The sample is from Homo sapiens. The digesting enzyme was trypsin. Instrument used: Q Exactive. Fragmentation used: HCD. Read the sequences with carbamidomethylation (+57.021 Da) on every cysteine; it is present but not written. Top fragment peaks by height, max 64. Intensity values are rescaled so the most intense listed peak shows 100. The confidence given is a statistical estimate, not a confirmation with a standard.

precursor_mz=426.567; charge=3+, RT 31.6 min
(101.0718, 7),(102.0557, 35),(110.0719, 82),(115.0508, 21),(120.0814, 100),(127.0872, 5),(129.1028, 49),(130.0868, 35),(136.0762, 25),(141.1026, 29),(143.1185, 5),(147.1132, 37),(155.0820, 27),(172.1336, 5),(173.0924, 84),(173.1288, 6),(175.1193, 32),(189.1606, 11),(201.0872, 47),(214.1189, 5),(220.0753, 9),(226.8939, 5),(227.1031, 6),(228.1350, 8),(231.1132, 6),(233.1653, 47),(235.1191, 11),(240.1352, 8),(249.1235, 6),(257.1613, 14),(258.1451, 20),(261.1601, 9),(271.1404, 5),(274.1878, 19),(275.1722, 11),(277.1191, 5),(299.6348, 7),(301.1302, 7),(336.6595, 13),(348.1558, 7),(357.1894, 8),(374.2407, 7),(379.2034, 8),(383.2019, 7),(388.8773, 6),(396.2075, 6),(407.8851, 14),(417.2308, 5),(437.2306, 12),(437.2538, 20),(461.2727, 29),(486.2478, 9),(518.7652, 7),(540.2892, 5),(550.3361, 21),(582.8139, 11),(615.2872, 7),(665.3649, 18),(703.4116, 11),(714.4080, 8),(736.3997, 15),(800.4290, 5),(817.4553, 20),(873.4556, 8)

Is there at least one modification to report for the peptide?
Yes. To report: a diglycine remnant of ubiquitin on K6.

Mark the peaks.
120.08: imm F, 173.09: a2, 129.10: y1-18, 201.09: b2, 147.11: y1, 102.06: imm E, 130.09: y1-17, 461.27: y4, 817.46: y6, 258.15: y2-17, 257.16: y2-18, 703.41: y5, 275.17: y2, 348.16: b3, 101.07: imm Q, 374.24: y3, 800.43: y6-17

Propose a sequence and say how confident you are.
  AEFLNK(+114.04)SVQK (prob. 99%)

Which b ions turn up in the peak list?
b2 and b3.

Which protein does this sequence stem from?
Caldesmon (CALD1, Q05682), residues 650 to 659.